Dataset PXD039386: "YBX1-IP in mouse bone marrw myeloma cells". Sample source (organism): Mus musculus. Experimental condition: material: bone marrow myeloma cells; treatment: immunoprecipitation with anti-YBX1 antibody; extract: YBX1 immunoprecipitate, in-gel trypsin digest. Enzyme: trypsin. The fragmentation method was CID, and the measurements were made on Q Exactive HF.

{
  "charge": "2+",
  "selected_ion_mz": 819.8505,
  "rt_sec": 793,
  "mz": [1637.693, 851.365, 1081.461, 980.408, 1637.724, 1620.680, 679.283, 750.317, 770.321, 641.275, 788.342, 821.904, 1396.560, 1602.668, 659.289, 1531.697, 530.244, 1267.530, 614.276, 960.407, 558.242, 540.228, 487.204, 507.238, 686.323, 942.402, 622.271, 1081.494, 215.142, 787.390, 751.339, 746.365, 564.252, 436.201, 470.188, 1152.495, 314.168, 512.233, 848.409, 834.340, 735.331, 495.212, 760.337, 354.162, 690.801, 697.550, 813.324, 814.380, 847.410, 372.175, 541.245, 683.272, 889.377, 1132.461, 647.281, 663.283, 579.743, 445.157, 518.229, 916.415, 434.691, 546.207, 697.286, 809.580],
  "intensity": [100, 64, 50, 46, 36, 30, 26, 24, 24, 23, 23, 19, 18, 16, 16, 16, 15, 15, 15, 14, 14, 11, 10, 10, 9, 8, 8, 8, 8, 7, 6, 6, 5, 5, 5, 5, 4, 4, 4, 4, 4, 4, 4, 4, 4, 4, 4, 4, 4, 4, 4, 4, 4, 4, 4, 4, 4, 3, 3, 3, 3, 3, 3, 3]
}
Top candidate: ELEDATETAD[Carbamidomethyl]AM[Oxidation]NR [0.90]
Theoretical neutral mass: 1637.6839 Da; Mass error: +1.6 ppm; Share of listed intensity explained: 57%; Source protein: Myosin-9 (Myh9, Q8VDD5); Measured neutral mass: 1637.686 Da
Peak assignments: 851.365 = y7+, 1081.461 = y9+, 980.408 = y8+, 679.283 = y5+, 750.317 = y6+, 770.321 = b7-H2O+, 641.275 = b6-H2O+, 788.342 = b7+, 1396.560 = y12+, 659.289 = b6+, 530.244 = a5+, 1267.530 = y11+, 960.407 = b9+, 558.242 = b5+, 540.228 = b5-H2O+, 487.204 = b4+, 507.238 = y4+, 686.323 = y6-CH4SO+, 942.402 = b9-H2O+, 215.142 = a2+, 436.201 = y3+, 1152.495 = y10+, 834.340 = y7-NH3+, 760.337 = a7+, 354.162 = b3-H2O+, 372.175 = b3+, 889.377 = b8+, 1132.461 = b10+, 916.415 = y8-CH4SO+